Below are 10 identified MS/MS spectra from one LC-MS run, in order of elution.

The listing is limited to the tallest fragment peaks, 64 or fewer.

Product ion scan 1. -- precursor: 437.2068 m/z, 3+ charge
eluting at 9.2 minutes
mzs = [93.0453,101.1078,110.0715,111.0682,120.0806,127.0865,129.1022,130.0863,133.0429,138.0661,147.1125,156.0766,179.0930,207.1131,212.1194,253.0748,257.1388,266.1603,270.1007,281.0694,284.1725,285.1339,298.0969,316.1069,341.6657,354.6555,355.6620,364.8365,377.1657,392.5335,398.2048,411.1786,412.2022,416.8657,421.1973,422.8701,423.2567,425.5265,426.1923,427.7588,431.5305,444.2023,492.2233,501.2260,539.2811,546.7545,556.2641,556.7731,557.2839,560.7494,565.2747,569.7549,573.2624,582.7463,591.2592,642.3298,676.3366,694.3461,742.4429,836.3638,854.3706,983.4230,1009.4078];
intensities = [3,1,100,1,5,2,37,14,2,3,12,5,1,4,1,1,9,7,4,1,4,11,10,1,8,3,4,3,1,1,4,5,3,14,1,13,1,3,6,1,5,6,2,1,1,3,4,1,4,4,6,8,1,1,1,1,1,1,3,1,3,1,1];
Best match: [+43.0058]-HFKC[+57.0215]HIC[+57.0215]HK (almost certain, 99%)
Mods: carbamylation on the N-terminus, carbamidomethylation on C4 and carbamidomethylation on C7 | Matched intensity: 63% | Backbone bonds with an ion: 7 of 8 | Taxon: Homo sapiens
Fragment ions:
| m/z | ion |
|---|---|
| 147.1125 | y1 +K |
| 284.1725 | y2 +H |
| 444.2023 | y3 +C[+57.0215] |
| 557.2839 | y4 +I |
| 694.3461 | y5 +H |
| 854.3706 | y6 +C[+57.0215] |
| 565.2747 | y8 2+ +FK |
| 377.1657 | b5 2+ |
| 129.1022 | y1-H2O |
| 130.0863 | y1-NH3 |
| 266.1603 | y2-H2O |
| 426.1923 | y3-H2O |
| 1009.4078 | b7-NH3 |
| 431.5305 | p-NH3 3+ |
| 270.1007 | C[+57.0215]H-CO internal |
| 298.0969 | C[+57.0215]H internal |
| 411.1786 | C[+57.0215]HI internal |
| 573.2624 | FKC[+57.0215]H internal |
| 101.1078 | immonium K |
| 110.0715 | immonium H |
| 120.0806 | immonium F |
| 133.0429 | immonium C(cam) |

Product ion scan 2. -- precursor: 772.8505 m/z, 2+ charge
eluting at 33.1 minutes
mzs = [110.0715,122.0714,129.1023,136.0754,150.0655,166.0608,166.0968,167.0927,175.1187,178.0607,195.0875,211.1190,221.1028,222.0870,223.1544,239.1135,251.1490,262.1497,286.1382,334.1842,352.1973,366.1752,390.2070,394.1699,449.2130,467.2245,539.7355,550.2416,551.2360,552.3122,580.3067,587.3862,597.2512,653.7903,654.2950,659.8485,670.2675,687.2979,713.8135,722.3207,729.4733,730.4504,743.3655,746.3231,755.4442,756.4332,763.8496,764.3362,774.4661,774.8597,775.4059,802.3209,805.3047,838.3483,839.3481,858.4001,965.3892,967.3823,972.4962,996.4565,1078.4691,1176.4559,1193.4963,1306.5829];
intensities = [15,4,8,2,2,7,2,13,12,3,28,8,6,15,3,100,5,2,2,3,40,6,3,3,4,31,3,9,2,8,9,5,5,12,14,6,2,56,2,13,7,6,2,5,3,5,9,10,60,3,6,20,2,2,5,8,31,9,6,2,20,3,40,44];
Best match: THLDIYDHC[+57.0215]QSR (almost certain, 99%)
Mods: carbamidomethylation on C9 | Matched intensity: 72% | Backbone bonds with an ion: 11 of 11 | Taxon: Homo sapiens
Fragment ions:
| m/z | ion |
|---|---|
| 175.1187 | y1 +R |
| 262.1497 | y2 +S |
| 390.2070 | y3 +Q |
| 550.2416 | y4 +C[+57.0215] |
| 687.2979 | y5 +H |
| 802.3209 | y6 +D |
| 965.3892 | y7 +Y |
| 1078.4691 | y8 +I |
| 539.7355 | y8 2+ |
| 1193.4963 | y9 +D |
| 597.2512 | y9 2+ |
| 1306.5829 | y10 +L |
| 653.7903 | y10 2+ |
| 722.3207 | y11 2+ +H |
| 239.1135 | b2 +TH |
| 352.1973 | b3 +L |
| 467.2245 | b4 +D |
| 580.3067 | b5 +I |
| 743.3655 | b6 +Y |
| 858.4001 | b7 +D |
| 670.2675 | y5-NH3 |
| 1176.4559 | y9-NH3 |
| 713.8135 | y11-NH3 2+ |
| 221.1028 | b2-H2O |
| 334.1842 | b3-H2O |
| 449.2130 | b4-H2O |
| 211.1190 | a2 |
| 552.3122 | a5 |
| 763.8496 | p-H2O 2+ |
| 764.3362 | p-NH3 2+ |
| 223.1544 | HL-CO internal |
| 251.1490 | HL internal |
| 366.1752 | HLD internal |
| 110.0715 | immonium H |
| 136.0754 | immonium Y |
| 654.2950 | y10 2+ M+1 |

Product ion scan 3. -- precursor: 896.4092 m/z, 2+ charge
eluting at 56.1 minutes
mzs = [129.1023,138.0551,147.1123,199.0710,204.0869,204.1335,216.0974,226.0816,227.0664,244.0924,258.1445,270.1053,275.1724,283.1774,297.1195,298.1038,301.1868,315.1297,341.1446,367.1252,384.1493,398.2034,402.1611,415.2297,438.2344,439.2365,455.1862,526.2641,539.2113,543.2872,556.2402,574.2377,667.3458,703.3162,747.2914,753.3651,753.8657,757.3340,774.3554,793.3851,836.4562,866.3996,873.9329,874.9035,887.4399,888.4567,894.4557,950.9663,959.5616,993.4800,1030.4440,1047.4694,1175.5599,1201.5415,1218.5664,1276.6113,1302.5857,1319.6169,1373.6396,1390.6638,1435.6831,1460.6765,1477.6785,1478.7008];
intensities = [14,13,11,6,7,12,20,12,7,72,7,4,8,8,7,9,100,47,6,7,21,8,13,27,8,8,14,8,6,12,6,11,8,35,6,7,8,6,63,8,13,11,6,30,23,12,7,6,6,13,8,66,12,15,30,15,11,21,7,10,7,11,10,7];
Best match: NEASATK[+43.0058]C[+57.0215]IAC[+57.0215]QNPGK (almost certain, 99%)
Mods: carbamylation on K7, carbamidomethylation on C8 and carbamidomethylation on C11 | Matched intensity: 72% | Backbone bonds with an ion: 14 of 15 | Taxon: Homo sapiens
Fragment ions:
| m/z | ion |
|---|---|
| 147.1123 | y1 +K |
| 204.1335 | y2 +G |
| 301.1868 | y3 +P |
| 415.2297 | y4 +N |
| 543.2872 | y5 +Q |
| 703.3162 | y6 +C[+57.0215] |
| 774.3554 | y7 +A |
| 887.4399 | y8 +I |
| 1047.4694 | y9 +C[+57.0215] |
| 1218.5664 | y10 +K[+43.0058] |
| 1319.6169 | y11 +T |
| 1390.6638 | y12 +A |
| 1477.6785 | y13 +S |
| 244.0924 | b2 +NE |
| 315.1297 | b3 +A |
| 402.1611 | b4 +S |
| 129.1023 | y1-H2O |
| 283.1774 | y3-H2O |
| 398.2034 | y4-NH3 |
| 526.2641 | y5-NH3 |
| 757.3340 | y7-NH3 |
| 1030.4440 | y9-NH3 |
| 1201.5415 | y10-NH3 |
| 1302.5857 | y11-NH3 |
| 1373.6396 | y12-NH3 |
| 226.0816 | b2-H2O |
| 227.0664 | b2-NH3 |
| 297.1195 | b3-H2O |
| 298.1038 | b3-NH3 |
| 384.1493 | b4-H2O |
| 455.1862 | b5-H2O |
| 556.2402 | b6-H2O |
| 216.0974 | a2 |

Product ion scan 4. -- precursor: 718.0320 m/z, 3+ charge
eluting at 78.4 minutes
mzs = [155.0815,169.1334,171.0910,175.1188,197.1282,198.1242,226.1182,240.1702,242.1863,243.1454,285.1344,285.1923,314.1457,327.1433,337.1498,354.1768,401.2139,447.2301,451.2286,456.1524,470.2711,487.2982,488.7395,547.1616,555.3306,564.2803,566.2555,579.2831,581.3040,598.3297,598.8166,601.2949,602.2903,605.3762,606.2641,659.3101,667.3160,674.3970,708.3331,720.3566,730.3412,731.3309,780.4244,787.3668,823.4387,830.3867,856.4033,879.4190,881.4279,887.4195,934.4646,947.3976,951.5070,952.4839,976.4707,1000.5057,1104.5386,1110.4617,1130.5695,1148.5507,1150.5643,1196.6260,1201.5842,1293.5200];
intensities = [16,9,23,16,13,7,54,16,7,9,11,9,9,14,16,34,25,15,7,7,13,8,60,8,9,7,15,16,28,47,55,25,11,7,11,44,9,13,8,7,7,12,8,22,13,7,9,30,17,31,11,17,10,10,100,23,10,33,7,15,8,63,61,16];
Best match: [+43.0058]-KIGQQPQQPGAPPQQDYTK (highly likely, 90%)
Mods: carbamylation on the N-terminus | Matched intensity: 43% | Backbone bonds with an ion: 8 of 18 | Taxon: Homo sapiens
Fragment ions:
| m/z | ion |
|---|---|
| 879.4190 | y7 |
| 976.4707 | y8 +P |
| 488.7395 | y8 2+ |
| 1104.5386 | y10 +GA |
| 1201.5842 | y11 +P |
| 601.2949 | y11 2+ |
| 285.1923 | b2 +[+43.0058]-KI |
| 470.2711 | b4 +GQ |
| 598.3297 | b5 +Q |
| 823.4387 | b7 +PQ |
| 951.5070 | b8 +Q |
| 581.3040 | b5-NH3 |
| 226.1182 | PGA internal |
| 314.1457 | GQQ internal |
| 354.1768 | QQP internal |
| 451.2286 | PQQP internal |
| 566.2555 | PPQQD internal |
| 579.2831 | PQQPGA internal |

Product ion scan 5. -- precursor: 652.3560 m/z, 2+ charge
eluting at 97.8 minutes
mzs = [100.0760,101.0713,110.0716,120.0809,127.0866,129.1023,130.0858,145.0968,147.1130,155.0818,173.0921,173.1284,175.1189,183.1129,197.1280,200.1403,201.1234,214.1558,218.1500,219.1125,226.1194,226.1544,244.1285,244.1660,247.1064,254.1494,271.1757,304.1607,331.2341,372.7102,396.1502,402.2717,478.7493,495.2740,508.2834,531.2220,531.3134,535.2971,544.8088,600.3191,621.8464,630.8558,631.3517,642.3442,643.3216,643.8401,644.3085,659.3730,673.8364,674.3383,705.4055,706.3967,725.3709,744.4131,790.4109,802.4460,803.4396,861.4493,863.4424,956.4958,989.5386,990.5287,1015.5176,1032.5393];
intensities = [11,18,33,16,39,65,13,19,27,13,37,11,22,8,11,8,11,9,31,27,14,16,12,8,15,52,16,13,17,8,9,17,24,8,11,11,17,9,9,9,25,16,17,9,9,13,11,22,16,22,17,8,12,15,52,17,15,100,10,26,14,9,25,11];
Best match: [+43.0058]-ATVKAMQEALAK (highly likely, 90%) / ATVK[+43.0058]AMQEALAK (less likely, 10%)
Mods: carbamylation on the N-terminus | Matched intensity: 37% | Backbone bonds with an ion: 10 of 11 | Taxon: Homo sapiens
Fragment ions (top candidate):
| m/z | ion |
|---|---|
| 147.1130 | y1 +K |
| 218.1500 | y2 +A |
| 331.2341 | y3 +L |
| 402.2717 | y4 +A |
| 531.3134 | y5 +E |
| 659.3730 | y6 +Q |
| 790.4109 | y7 +M |
| 861.4493 | y8 +A |
| 989.5386 | y9 +K |
| 495.2740 | y9 2+ |
| 544.8088 | y10 2+ +V |
| 129.1023 | y1-H2O |
| 130.0858 | y1-NH3 |
| 200.1403 | y2-H2O |
| 201.1234 | y2-NH3 |
| 642.3442 | y6-NH3 |
| 643.8401 | p-NH3 2+ |
| 101.0713 | immonium Q |

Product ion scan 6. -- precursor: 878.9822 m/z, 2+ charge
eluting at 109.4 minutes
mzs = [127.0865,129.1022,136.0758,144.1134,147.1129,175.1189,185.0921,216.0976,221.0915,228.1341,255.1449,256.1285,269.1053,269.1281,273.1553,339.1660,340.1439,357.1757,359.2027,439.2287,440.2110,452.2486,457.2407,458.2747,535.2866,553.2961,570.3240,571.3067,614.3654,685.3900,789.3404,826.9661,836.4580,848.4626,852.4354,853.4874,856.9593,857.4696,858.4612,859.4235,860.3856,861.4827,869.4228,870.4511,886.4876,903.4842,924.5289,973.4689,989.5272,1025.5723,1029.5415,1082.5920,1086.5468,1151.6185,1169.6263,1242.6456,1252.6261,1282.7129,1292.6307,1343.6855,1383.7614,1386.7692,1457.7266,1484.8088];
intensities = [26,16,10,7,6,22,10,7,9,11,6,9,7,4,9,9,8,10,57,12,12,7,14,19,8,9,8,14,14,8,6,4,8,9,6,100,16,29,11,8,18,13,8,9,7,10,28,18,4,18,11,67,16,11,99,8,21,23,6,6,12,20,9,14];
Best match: [+43.0058]-KTTTLSGTAPAAGVVPSR (almost certain, 99%)
Mods: carbamylation on the N-terminus | Matched intensity: 58% | Backbone bonds with an ion: 13 of 17 | Taxon: Homo sapiens
Fragment ions:
| m/z | ion |
|---|---|
| 175.1189 | y1 +R |
| 359.2027 | y3 +PS |
| 458.2747 | y4 +V |
| 614.3654 | y6 +GV |
| 685.3900 | y7 +A |
| 853.4874 | y9 +PA |
| 924.5289 | y10 +A |
| 1025.5723 | y11 +T |
| 1082.5920 | y12 +G |
| 1169.6263 | y13 +S |
| 1282.7129 | y14 +L |
| 1383.7614 | y15 +T |
| 1484.8088 | y16 +T |
| 273.1553 | b2 +[+43.0058]-KT |
| 836.4580 | y9-NH3 |
| 1151.6185 | y13-H2O |
| 255.1449 | b2-H2O |
| 256.1285 | b2-NH3 |
| 357.1757 | b3-NH3 |
| 457.2407 | b4-H2O |
| 570.3240 | b5-H2O |
| 571.3067 | b5-NH3 |
| 144.1134 | a1 |
| 185.0921 | PS internal |
| 228.1341 | AGV internal |

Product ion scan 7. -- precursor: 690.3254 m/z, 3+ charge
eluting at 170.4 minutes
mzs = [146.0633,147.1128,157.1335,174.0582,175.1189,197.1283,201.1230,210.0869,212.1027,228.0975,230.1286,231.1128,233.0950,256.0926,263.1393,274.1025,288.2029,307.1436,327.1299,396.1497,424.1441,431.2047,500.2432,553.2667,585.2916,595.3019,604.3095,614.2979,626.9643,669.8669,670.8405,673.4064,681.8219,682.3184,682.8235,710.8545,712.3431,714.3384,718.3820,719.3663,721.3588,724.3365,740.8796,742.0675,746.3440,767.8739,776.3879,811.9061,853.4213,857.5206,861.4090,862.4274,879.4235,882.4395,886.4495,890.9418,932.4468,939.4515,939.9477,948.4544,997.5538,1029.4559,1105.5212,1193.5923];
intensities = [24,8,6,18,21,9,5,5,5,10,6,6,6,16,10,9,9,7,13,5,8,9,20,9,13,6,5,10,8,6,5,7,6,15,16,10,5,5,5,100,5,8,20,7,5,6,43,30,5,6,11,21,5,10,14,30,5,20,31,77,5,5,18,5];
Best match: [+43.0058]-MNGTANPLLDREEHC[+57.0215]LR (almost certain, 99%)
Mods: carbamylation on the N-terminus and carbamidomethylation on C15 | Matched intensity: 47% | Backbone bonds with an ion: 12 of 16 | Taxon: Homo sapiens
Fragment ions:
| m/z | ion |
|---|---|
| 175.1189 | y1 +R |
| 288.2029 | y2 +L |
| 585.2916 | y4 +HC[+57.0215] |
| 714.3384 | y5 +E |
| 500.2432 | y7 2+ +RE |
| 614.2979 | y9 2+ +LD |
| 670.8405 | y10 2+ +L |
| 719.3663 | y11 2+ +P |
| 776.3879 | y12 2+ +N |
| 811.9061 | y13 2+ +A |
| 862.4274 | y14 2+ +T |
| 890.9418 | y15 2+ +G |
| 431.2047 | y3-NH3 |
| 710.8545 | y11-NH3 2+ |
| 767.8739 | y12-NH3 2+ |
| 853.4213 | y14-H2O 2+ |
| 939.4515 | y16-NH3 2+ |
| 212.1027 | NP internal |
| 396.1497 | EEH internal |
| 939.9477 | y16-NH3 2+ M+1 |

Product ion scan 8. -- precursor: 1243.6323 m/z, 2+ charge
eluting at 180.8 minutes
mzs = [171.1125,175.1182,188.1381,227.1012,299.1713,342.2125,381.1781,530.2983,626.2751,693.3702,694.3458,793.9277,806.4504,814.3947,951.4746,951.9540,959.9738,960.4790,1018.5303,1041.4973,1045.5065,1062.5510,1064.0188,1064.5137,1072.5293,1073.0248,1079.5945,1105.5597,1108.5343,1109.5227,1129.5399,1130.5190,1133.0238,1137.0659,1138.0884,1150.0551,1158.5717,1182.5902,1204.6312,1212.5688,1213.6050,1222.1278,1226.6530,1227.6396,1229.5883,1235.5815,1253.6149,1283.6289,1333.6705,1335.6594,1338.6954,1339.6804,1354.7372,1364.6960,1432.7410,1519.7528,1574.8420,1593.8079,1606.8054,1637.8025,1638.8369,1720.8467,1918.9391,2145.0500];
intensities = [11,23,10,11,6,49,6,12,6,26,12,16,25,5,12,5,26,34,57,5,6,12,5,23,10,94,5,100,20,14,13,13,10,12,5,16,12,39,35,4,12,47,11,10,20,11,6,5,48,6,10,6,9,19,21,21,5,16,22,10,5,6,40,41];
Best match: [+43.0058]-AVKPEPTNSSVEVSPDIYQQVR (highly likely, 95%)
Mods: carbamylation on the N-terminus | Matched intensity: 59% | Backbone bonds with an ion: 14 of 21 | Taxon: Homo sapiens
Fragment ions:
| m/z | ion |
|---|---|
| 175.1182 | y1 +R |
| 530.2983 | y4 +QQV |
| 693.3702 | y5 +Y |
| 806.4504 | y6 +I |
| 1018.5303 | y8 +PD |
| 1105.5597 | y9 +S |
| 1204.6312 | y10 +V |
| 1333.6705 | y11 +E |
| 1432.7410 | y12 +V |
| 1606.8054 | y14 +SS |
| 1720.8467 | y15 +N |
| 1918.9391 | y17 +PT |
| 959.9738 | y17 2+ |
| 2145.0500 | y19 +PE |
| 1073.0248 | y19 2+ |
| 1137.0659 | y20 2+ +K |
| 342.2125 | b3 +[+43.0058]-AVK |
| 1064.0188 | y19-H2O 2+ |
| 1064.5137 | y19-NH3 2+ |
| 227.1012 | PE internal |
| 626.2751 | PEPTNS internal |
| 960.4790 | y17 2+ M+1 |

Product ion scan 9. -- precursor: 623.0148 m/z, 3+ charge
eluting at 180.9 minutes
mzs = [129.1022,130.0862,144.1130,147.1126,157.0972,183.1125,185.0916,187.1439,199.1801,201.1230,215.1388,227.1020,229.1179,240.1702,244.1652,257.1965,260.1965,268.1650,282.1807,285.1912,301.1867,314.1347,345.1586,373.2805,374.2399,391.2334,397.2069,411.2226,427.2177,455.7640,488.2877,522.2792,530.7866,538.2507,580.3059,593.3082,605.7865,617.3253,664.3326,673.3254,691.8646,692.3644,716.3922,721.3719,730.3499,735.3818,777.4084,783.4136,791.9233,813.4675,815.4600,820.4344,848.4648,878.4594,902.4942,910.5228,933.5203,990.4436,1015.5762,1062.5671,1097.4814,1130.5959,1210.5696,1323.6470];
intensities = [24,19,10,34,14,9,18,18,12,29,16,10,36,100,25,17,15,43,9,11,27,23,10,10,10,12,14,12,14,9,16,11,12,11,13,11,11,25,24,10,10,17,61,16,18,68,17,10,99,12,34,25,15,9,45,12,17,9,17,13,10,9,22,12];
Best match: [+43.0058]-KLLSSDRNPPIDDLIK (almost certain, 98%)
Mods: carbamylation on the N-terminus | Matched intensity: 34% | Backbone bonds with an ion: 9 of 15
Fragment ions:
| m/z | ion |
|---|---|
| 147.1126 | y1 +K |
| 260.1965 | y2 +I |
| 373.2805 | y3 +L |
| 187.1439 | y3 2+ |
| 813.4675 | y7 |
| 910.5228 | y8 +P |
| 455.7640 | y8 2+ |
| 691.8646 | y12 2+ |
| 735.3818 | y13 2+ +S |
| 791.9233 | y14 2+ +L |
| 848.4648 | y15 2+ +L |
| 285.1912 | b2 +[+43.0058]-KL |
| 129.1022 | y1-H2O |
| 130.0862 | y1-NH3 |
| 783.4136 | y14-NH3 2+ |
| 268.1650 | b2-NH3 |
| 144.1130 | a1 |
| 257.1965 | a2 |
| 538.2507 | PPIDD internal |

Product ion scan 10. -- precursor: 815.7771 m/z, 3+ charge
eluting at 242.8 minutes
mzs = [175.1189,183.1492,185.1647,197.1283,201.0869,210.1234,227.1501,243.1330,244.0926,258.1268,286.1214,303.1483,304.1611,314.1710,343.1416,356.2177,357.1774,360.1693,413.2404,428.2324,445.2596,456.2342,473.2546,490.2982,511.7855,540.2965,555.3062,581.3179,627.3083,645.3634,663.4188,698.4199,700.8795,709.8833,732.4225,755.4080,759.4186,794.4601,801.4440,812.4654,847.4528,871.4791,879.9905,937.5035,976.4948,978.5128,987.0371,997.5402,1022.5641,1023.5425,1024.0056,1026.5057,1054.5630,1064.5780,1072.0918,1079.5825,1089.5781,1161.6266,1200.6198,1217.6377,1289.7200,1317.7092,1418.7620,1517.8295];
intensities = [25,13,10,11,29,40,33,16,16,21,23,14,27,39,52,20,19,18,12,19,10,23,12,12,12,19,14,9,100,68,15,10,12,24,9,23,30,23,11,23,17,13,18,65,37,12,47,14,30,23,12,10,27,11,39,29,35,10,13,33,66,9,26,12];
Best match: [+43.0058]-KMGLVDQLVEPLGPGLKPPEER (highly likely, 90%) / K[+43.0058]MGLVDQLVEPLGPGLKPPEER (less likely, 10%)
Mods: carbamylation on the N-terminus | Matched intensity: 56% | Backbone bonds with an ion: 14 of 21 | Taxon: Homo sapiens
Fragment ions (top candidate):
| m/z | ion |
|---|---|
| 175.1189 | y1 +R |
| 304.1611 | y2 +E |
| 627.3083 | y5 +PPE |
| 755.4080 | y6 +K |
| 1022.5641 | y9 +PGL |
| 511.7855 | y9 2+ |
| 1079.5825 | y10 +G |
| 540.2965 | y10 2+ |
| 1289.7200 | y12 +PL |
| 645.3634 | y12 2+ |
| 1418.7620 | y13 +E |
| 709.8833 | y13 2+ |
| 1517.8295 | y14 +V |
| 759.4186 | y14 2+ |
| 879.9905 | y16 2+ +QL |
| 937.5035 | y17 2+ +D |
| 987.0371 | y18 2+ +V |
| 1072.0918 | y20 2+ +GL |
| 303.1483 | b2 +[+43.0058]-KM |
| 360.1693 | b3 +G |
| 473.2546 | b4 +L |
| 700.8795 | y13-H2O 2+ |
| 871.4791 | y16-NH3 2+ |
| 286.1214 | b2-NH3 |
| 343.1416 | b3-NH3 |
| 445.2596 | a4 |
| 244.0926 | DQ internal |
| 357.1774 | DQL internal |

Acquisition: Sample: Homo sapiens. Conditions of this sample: strain: LoVo. The digestion used trypsin. Fragmentation type: HCD.